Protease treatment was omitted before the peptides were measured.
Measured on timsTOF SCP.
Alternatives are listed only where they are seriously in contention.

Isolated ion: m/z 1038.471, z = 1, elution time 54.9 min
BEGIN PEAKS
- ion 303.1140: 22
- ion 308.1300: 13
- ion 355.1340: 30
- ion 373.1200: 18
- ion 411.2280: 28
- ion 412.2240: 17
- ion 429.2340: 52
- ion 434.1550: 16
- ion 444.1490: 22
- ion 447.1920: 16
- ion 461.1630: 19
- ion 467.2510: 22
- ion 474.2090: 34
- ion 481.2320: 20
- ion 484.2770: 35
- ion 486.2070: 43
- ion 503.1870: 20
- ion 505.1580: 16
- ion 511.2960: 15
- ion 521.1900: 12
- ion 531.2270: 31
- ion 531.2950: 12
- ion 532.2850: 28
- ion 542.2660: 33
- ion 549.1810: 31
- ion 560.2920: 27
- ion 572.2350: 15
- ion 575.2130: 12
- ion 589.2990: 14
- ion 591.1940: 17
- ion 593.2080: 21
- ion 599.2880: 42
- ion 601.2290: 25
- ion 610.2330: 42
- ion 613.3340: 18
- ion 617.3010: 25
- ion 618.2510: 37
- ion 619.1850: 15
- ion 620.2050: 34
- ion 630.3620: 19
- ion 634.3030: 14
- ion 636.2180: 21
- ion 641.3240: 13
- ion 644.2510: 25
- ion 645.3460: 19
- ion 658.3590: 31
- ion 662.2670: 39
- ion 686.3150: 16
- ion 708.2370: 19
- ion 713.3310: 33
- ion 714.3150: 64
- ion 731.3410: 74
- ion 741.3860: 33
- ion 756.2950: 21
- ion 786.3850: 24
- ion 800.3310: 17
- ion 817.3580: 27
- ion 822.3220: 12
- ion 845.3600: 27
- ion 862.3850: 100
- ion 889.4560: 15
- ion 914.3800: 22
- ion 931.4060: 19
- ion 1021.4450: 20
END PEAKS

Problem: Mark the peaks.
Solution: {"y3": 308.1300, "y6": 610.2330, "b4": 429.2340, "b5": 560.2920, "b6": 617.3010, "b7": 731.3410, "b8": 862.3850, "y6-NH3": 593.2080, "y7-NH3": 708.2370, "b5-H2O": 542.2660, "b6-H2O": 599.2880, "b7-H2O": 713.3310, "b7-NH3": 714.3150, "b8-NH3": 845.3600, "b9-H2O": 931.4060, "a5": 532.2850, "a6": 589.2990, "precursor-NH3": 1021.4450, "MGN internal": 303.1140, "MGNM internal": 434.1550}

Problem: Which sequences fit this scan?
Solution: SLLDMGNMSA
Estimated probability: 99%
Also possible: none close

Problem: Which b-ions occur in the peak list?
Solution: b4, b5, b6, b7 and b8.

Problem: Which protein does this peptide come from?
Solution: Exocyst complex component 1 (EXOC1, Q9NV70), residues 491 to 500.